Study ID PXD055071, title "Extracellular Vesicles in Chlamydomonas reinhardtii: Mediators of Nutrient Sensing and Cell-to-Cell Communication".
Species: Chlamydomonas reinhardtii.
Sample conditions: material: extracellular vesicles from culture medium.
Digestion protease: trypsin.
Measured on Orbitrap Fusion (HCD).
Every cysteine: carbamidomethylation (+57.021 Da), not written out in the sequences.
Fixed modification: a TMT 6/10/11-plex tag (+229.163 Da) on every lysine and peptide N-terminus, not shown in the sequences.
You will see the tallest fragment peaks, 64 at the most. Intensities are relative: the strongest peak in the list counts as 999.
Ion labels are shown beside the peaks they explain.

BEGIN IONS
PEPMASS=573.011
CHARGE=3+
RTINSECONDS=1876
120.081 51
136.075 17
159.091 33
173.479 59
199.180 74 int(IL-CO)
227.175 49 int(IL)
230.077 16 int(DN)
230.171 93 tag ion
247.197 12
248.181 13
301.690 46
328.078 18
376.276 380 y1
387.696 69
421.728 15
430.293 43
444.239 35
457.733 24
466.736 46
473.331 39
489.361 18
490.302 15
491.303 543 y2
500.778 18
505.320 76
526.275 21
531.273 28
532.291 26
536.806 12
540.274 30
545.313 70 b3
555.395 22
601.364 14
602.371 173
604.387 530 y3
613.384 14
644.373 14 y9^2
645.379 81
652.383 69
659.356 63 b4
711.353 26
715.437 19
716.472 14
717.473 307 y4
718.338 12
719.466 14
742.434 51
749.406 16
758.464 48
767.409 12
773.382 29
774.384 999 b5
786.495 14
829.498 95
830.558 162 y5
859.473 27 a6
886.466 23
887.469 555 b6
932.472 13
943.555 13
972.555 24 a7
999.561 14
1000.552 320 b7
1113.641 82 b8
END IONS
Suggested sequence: SIDNDILLIDK (prob. 80%) / SIDNDILIIDK (prob. 20%)
The sequence fits with Ile and with Leu.
Precursor neutral mass: 1716.011 Da